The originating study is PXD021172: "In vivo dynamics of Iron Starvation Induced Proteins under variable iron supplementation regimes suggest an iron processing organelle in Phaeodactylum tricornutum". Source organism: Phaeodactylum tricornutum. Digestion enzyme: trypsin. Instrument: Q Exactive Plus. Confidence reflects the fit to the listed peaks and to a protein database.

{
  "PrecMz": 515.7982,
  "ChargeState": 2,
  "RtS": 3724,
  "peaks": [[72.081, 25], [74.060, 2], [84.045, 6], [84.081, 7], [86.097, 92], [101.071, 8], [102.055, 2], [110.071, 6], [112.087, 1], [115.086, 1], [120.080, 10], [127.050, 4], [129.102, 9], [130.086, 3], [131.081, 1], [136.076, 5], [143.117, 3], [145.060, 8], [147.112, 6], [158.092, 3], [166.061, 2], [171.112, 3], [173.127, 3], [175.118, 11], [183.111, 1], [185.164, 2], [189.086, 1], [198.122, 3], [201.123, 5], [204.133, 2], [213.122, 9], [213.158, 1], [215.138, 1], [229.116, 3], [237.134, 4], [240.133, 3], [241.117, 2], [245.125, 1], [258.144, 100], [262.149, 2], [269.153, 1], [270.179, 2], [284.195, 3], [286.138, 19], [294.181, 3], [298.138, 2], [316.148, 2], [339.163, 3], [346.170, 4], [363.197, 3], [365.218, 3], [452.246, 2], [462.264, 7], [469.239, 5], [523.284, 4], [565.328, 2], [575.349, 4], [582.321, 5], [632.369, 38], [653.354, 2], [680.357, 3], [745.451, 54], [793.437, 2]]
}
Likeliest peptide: (cam)-DIIGLVTSR
Reliability: 55%
Other possibilities: D(cam)IIGLVTSR, probability 20%
The site of the modification is ambiguous.
Explained peaks (top candidate):
| m/z | ion |
|---|---|
| 72.08 | imm(V) |
| 74.06 | imm(T) |
| 86.10 | imm(L/I) |
| 112.09 | imm(R-17) |
| 143.12 | internal IG-28 |
| 145.06 | a1 |
| 158.09 | y1-17 |
| 171.11 | internal IG |
| 173.13 | internal VT-28 |
| 175.12 | y1 |
| 183.11 | internal VT-18 |
| 185.16 | internal LV-28 |
| 189.09 | internal TS |
| 201.12 | internal VT |
| 213.16 | internal LV |
| 245.13 | y2-17 |
| 258.14 | a2 |
| 262.15 | y2 |
| 270.18 | internal GLV |
| 284.20 | internal IIG |
| 286.14 | b2 |
| 346.17 | y3-17 |
| 363.20 | y3 |
| 462.26 | y4 |
| 575.35 | y5 |
| 632.37 | y6 |
| 745.45 | y7 |